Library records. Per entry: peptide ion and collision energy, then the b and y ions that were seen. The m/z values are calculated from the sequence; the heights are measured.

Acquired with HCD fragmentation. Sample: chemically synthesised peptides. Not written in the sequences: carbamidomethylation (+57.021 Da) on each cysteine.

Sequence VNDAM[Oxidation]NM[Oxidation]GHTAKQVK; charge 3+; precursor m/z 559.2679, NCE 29
Ion at 147.113, int. 8 [y_1]
Ion at 214.119, int. 26 [b_2]
Ion at 329.146, int. 14 [b_3]
Ion at 374.240, int. 2 [y_3]
Ion at 434.754, int. 3 [y_8++]
Ion at 565.293, int. 17 [y_10++]
Ion at 638.810, int. 27 [y_11++]
Ion at 674.329, int. 42 [y_12++]
Ion at 715.811, int. 3 [b_13++]
Ion at 731.842, int. 100 [y_13++]
Ion at 788.864, int. 87 [y_14++]

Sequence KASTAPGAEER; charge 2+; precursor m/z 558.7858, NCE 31
Ion at 175.119, int. 13 [y_1]
Ion at 200.139, int. 16 [b_2]
Ion at 304.162, int. 19 [y_2]
Ion at 459.256, int. 12 [b_5]
Ion at 658.315, int. 100 [y_6]
Ion at 729.353, int. 18 [y_7]
Ion at 813.410, int. 5 [b_9]
Ion at 830.400, int. 14 [y_8]
Ion at 917.432, int. 64 [y_9]
Ion at 988.469, int. 53 [y_10]

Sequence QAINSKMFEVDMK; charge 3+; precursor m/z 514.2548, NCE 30
Ion at 147.113, int. 33 [y_1]
Ion at 200.103, int. 8 [b_2]
Ion at 246.628, int. 1 [y_4++]
Ion at 278.153, int. 100 [y_2]
Ion at 313.187, int. 3 [b_3]
Ion at 384.683, int. 1 [y_6++]
Ion at 393.180, int. 18 [y_3]
Ion at 427.230, int. 1 [b_4]
Ion at 450.204, int. 2 [y_7++]
Ion at 492.249, int. 22 [y_4]
Ion at 514.262, int. 18 [b_5]
Ion at 557.767, int. 14 [y_9++]
Ion at 614.789, int. 46 [y_10++]
Ion at 621.291, int. 25 [y_5]
Ion at 671.331, int. 14 [y_11++]
Ion at 706.849, int. 7 [y_12++]
Ion at 768.360, int. 48 [y_6]
Ion at 899.400, int. 41 [y_7]
Ion at 1027.495, int. 4 [y_8]
Ion at 1114.527, int. 4 [y_9]
Ion at 1228.570, int. 1 [y_10]

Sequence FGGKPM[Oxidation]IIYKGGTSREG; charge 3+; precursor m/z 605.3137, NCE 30
Ion at 205.097, int. 5 [b_2]
Ion at 374.197, int. 10 [b_7++]
Ion at 396.204, int. 18 [y_8++]
Ion at 430.739, int. 6 [b_8++]
Ion at 477.736, int. 13 [y_9++]
Ion at 549.263, int. 5 [y_5]
Ion at 590.820, int. 7 [y_11++]
Ion at 604.828, int. 100 [b_11++]
Ion at 606.284, int. 20 [y_6]
Ion at 634.302, int. 7 [b_6]
Ion at 663.306, int. 95 [y_7]
Ion at 712.864, int. 79 [y_13++]
Ion at 747.386, int. 18 [b_7]
Ion at 791.401, int. 25 [y_8]
Ion at 805.422, int. 8 [y_15++]
Ion at 805.430, int. 8 [b_15++]
Ion at 833.933, int. 14 [y_16++]
Ion at 860.470, int. 10 [b_8]
Ion at 954.464, int. 25 [y_9]
Ion at 1023.533, int. 7 [b_9]

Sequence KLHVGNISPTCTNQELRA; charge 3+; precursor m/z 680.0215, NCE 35
Ion at 242.186, int. 23 [b_2]
Ion at 246.156, int. 41 [y_2]
Ion at 325.193, int. 17 [b_6++]
Ion at 359.240, int. 80 [y_3]
Ion at 379.245, int. 36 [b_3]
Ion at 381.735, int. 25 [b_7++]
Ion at 425.251, int. 26 [b_8++]
Ion at 478.314, int. 24 [b_4]
Ion at 488.283, int. 47 [y_4]
Ion at 595.285, int. 73 [y_10++]
Ion at 616.341, int. 59 [y_5]
Ion at 649.378, int. 53 [b_6]
Ion at 730.384, int. 96 [y_6]
Ion at 762.462, int. 57 [b_7]
Ion at 831.432, int. 100 [y_7]
Ion at 849.494, int. 74 [b_8]
Ion at 991.463, int. 77 [y_8]
Ion at 1092.510, int. 50 [y_9]
Ion at 1189.563, int. 85 [y_10]
Ion at 1276.595, int. 13 [y_11]

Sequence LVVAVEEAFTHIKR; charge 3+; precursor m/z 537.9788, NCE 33
Ion at 175.119, int. 17 [y_1]
Ion at 213.160, int. 73 [b_2]
Ion at 277.182, int. 1 [y_4++]
Ion at 303.214, int. 10 [y_2]
Ion at 312.228, int. 12 [b_3]
Ion at 327.706, int. 3 [y_5++]
Ion at 383.265, int. 6 [b_4]
Ion at 401.240, int. 2 [y_6++]
Ion at 416.298, int. 8 [y_3]
Ion at 436.759, int. 10 [y_7++]
Ion at 482.334, int. 1 [b_5]
Ion at 501.280, int. 16 [y_8++]
Ion at 553.357, int. 15 [y_4]
Ion at 565.801, int. 41 [y_9++]
Ion at 615.336, int. 60 [y_10++]
Ion at 650.854, int. 73 [y_11++]
Ion at 654.405, int. 20 [y_5]
Ion at 700.388, int. 100 [y_12++]
Ion at 749.922, int. 11 [y_13++]
Ion at 801.473, int. 21 [y_6]
Ion at 872.510, int. 21 [y_7]
Ion at 1001.553, int. 18 [y_8]
Ion at 1130.595, int. 21 [y_9]
Ion at 1229.664, int. 6 [y_10]
Ion at 1300.701, int. 2 [y_11]

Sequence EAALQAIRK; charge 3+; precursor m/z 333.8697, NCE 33
Ion at 147.113, int. 20 [y_1]
Ion at 152.111, int. 1 [y_2++]
Ion at 201.087, int. 2 [b_2]
Ion at 208.653, int. 2 [y_3++]
Ion at 244.171, int. 7 [y_4++]
Ion at 272.124, int. 2 [b_3]
Ion at 303.214, int. 20 [y_2]
Ion at 308.200, int. 10 [y_5++]
Ion at 364.742, int. 17 [y_6++]
Ion at 400.261, int. 9 [y_7++]
Ion at 416.298, int. 29 [y_3]
Ion at 487.335, int. 94 [y_4]
Ion at 615.394, int. 100 [y_5]
Ion at 728.478, int. 10 [y_6]
Ion at 799.515, int. 1 [y_7]

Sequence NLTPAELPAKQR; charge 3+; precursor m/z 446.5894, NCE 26
Ion at 175.119, int. 1 [y_1]
Ion at 216.140, int. 1 [y_3++]
Ion at 228.134, int. 22 [b_2]
Ion at 300.185, int. 5 [y_5++]
Ion at 303.178, int. 1 [y_2]
Ion at 329.182, int. 9 [b_3]
Ion at 356.727, int. 5 [y_6++]
Ion at 421.248, int. 3 [y_7++]
Ion at 426.235, int. 1 [b_4]
Ion at 431.272, int. 1 [y_3]
Ion at 456.767, int. 8 [y_8++]
Ion at 497.272, int. 1 [b_5]
Ion at 502.310, int. 2 [y_4]
Ion at 505.293, int. 100 [y_9++]
Ion at 555.817, int. 79 [y_10++]
Ion at 599.362, int. 31 [y_5]
Ion at 612.359, int. 2 [y_11++]
Ion at 712.446, int. 7 [y_6]
Ion at 841.489, int. 6 [y_7]
Ion at 912.526, int. 5 [y_8]
Ion at 1009.579, int. 1 [y_9]

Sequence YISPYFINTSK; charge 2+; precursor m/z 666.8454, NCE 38
Ion at 147.113, int. 18 [y_1]
Ion at 234.145, int. 39 [y_2]
Ion at 277.155, int. 69 [b_2]
Ion at 335.193, int. 42 [y_3]
Ion at 364.187, int. 13 [b_3]
Ion at 449.235, int. 100 [y_4]
Ion at 461.239, int. 1 [b_4]
Ion at 485.256, int. 16 [y_8++]
Ion at 562.320, int. 75 [y_5]
Ion at 709.388, int. 91 [y_6]
Ion at 872.451, int. 58 [y_7]
Ion at 969.504, int. 30 [y_8]
Ion at 1056.536, int. 25 [y_9]

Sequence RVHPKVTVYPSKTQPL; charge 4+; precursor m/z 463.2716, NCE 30
Ion at 132.102, int. 16 [y_1]
Ion at 197.121, int. 4 [b_3++]
Ion at 229.155, int. 60 [y_2]
Ion at 256.177, int. 4 [b_2]
Ion at 309.695, int. 11 [b_5++]
Ion at 357.213, int. 3 [y_3]
Ion at 359.230, int. 13 [b_6++]
Ion at 360.882, int. 3 [b_9+++]
Ion at 385.724, int. 42 [y_7++]
Ion at 393.233, int. 77 [b_10+++]
Ion at 393.236, int. 77 [b_3]
Ion at 409.753, int. 17 [b_7++]
Ion at 459.288, int. 100 [b_8++]
Ion at 467.256, int. 3 [y_8++]
Ion at 486.617, int. 3 [y_13+++]
Ion at 490.288, int. 3 [b_4]
Ion at 498.624, int. 4 [b_13+++]
Ion at 532.303, int. 8 [y_14+++]
Ion at 540.819, int. 47 [b_9++]
Ion at 541.311, int. 42 [b_14+++]
Ion at 586.356, int. 6 [y_5]
Ion at 589.346, int. 4 [b_10++]
Ion at 618.383, int. 6 [b_5]
Ion at 632.862, int. 8 [b_11++]
Ion at 673.388, int. 16 [y_6]
Ion at 717.452, int. 5 [b_6]
Ion at 770.441, int. 46 [y_7]
Ion at 1080.631, int. 2 [b_9]